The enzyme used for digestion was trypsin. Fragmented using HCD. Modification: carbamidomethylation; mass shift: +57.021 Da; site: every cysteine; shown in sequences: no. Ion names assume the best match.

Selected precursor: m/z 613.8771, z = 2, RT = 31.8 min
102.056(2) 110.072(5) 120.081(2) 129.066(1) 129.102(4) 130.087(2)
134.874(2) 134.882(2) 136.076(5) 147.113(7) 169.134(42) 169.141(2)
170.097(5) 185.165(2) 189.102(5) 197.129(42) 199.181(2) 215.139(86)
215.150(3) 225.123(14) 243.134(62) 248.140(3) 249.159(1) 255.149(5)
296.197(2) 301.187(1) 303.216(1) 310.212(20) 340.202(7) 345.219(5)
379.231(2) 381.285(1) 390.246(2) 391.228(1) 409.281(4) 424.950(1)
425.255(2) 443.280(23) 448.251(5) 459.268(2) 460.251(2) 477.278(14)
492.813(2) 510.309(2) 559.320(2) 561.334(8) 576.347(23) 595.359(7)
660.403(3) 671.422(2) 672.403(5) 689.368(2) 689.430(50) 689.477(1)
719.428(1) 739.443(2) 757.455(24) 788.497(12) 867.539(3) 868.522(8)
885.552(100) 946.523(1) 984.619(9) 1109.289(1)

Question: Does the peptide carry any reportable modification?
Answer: The answer is no.

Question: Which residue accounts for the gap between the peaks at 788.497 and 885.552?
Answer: Between the peaks lies a gap of 97.055, matching proline (P), for which the residue mass is 97.053.

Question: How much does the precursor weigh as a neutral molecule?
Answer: From (m/z − 1.00728) × 2 we get 1225.740 Da.

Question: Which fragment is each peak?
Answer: [(147.113, "y(1)+"), (303.216, "y(2)+"), (390.246, "y(3)+"), (477.278, "y(4)+"), (576.347, "y(5)+"), (689.430, "y(6)+"), (345.219, "y(6)++"), (788.497, "y(7)+"), (885.552, "y(8)+"), (443.280, "y(8)++"), (984.619, "y(9)+"), (492.813, "y(9)++"), (243.134, "b(2)+"), (129.102, "y(1)-H2O+"), (130.087, "y(1)-NH3+"), (459.268, "y(4)-H2O+"), (460.251, "y(4)-NH3+"), (559.320, "y(5)-NH3+"), (671.422, "y(6)-H2O+"), (672.403, "y(6)-NH3+"), (867.539, "y(8)-H2O+"), (868.522, "y(8)-NH3+"), (225.123, "b(2)-H2O+"), (102.056, "a(1)+"), (215.139, "a(2)+"), (169.134, "internal VP-CO"), (197.129, "internal VP"), (296.197, "internal VPV"), (310.212, "internal IVP"), (409.281, "internal IVPV")]

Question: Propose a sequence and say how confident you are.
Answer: EIVPVLVSSRK
Certainty: confident
Other contenders: none

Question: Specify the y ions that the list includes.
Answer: y1, y2, y3, y4, y5, y6, y7, y8 and y9.